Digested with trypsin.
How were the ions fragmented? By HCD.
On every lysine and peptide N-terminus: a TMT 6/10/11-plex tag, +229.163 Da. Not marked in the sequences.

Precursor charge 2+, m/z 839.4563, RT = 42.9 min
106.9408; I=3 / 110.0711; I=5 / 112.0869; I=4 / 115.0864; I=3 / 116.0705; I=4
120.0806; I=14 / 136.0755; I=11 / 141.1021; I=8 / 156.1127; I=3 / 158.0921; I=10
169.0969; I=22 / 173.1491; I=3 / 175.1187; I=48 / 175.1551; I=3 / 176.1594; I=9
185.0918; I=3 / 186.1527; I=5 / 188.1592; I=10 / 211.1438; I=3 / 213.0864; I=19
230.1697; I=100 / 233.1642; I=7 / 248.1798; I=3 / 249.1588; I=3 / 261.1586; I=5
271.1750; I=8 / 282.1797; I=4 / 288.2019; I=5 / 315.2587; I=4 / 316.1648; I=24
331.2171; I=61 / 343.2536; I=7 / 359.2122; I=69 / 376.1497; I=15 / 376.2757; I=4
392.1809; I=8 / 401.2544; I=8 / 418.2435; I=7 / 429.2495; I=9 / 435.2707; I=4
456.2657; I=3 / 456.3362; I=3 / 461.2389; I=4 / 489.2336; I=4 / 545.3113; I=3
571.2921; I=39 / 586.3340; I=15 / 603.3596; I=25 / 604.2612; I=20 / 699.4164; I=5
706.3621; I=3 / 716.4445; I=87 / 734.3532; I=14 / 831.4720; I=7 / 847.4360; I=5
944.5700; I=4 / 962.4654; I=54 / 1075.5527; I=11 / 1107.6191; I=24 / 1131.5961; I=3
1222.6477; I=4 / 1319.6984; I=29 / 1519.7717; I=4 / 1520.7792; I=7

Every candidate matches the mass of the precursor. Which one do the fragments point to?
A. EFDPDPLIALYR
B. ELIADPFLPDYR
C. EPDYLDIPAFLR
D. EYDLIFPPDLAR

C, peptide EPDYLDIPAFLR.

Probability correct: 90%
Interpreted peaks: y1+ at 175.1187; y2+ at 288.2019; y3+ at 435.2707; y5+ at 603.3596; y6+ at 716.4445; y7+ at 831.4720; y9+ at 1107.6191; y10+ at 1222.6477; y11+ at 1319.6984; b1+ at 359.2122; b2+ at 456.2657; b3+ at 571.2921; b4+ at 734.3532; b5+ at 847.4360; b6+ at 962.4654; b7+ at 1075.5527; y1-NH3+ at 158.0921; y2-NH3+ at 271.1750; y3-NH3+ at 418.2435; y5-NH3+ at 586.3340; y6-NH3+ at 699.4164; y9-H2O++ at 545.3113; a1+ at 331.2171; a4+ at 706.3621; internal PA-CO at 141.1021; internal PA at 169.0969; internal PD-CO at 185.0918; internal IP at 211.1438; internal PD at 213.0864; internal FL-CO at 233.1642; internal FL at 261.1586; internal IPA at 282.1797; internal PAF at 316.1648; internal PDY at 376.1497; internal DYL at 392.1809; internal IPAF at 429.2495; internal PDYL at 489.2336; internal PDYLD at 604.2612; imm(R-NH3) at 112.0869; imm(F) at 120.0806; imm(Y) at 136.0755; intact tag at 230.1697